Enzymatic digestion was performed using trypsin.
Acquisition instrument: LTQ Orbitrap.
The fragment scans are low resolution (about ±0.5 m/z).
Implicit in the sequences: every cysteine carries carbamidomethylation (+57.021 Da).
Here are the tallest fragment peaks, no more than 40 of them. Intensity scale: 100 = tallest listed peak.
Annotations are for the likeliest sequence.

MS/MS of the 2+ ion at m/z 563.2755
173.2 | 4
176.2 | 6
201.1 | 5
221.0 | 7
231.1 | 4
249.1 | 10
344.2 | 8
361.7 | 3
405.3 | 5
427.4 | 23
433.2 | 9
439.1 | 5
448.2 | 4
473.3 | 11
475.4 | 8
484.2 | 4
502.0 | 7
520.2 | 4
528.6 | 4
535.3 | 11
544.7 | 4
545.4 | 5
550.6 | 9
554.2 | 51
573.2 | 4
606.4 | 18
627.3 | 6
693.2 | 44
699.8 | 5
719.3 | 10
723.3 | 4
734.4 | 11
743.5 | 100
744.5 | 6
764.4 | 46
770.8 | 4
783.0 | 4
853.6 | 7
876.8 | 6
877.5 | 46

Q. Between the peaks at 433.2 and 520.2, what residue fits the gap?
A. The step is 87.0; serine (S) has residue mass 87.0 and matches it.

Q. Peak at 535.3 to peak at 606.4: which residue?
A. A residue mass of 71.0, that of alanine (A), matches the observed gap of 71.1.

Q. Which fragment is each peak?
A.
  448.2 y4
  535.3 y5 +S
  606.4 y6 +A
  693.2 y7 +S
  764.4 y8 +A
  877.5 y9 +I
  439.1 y9^2+
  249.1 b2 +FT
  433.2 b4 +IA
  520.2 b5 +S
  231.1 b2-H2O
  344.2 b3-H2O
  405.3 a4
  554.2 p-H2O^2+

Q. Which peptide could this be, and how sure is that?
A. FTIASASEDGK, confident, 99%

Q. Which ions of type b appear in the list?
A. b2, b4 and b5.

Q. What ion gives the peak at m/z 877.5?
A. The peak at m/z 877.5 is y9: the last 9 residues (IASASEDGK), charge 1+.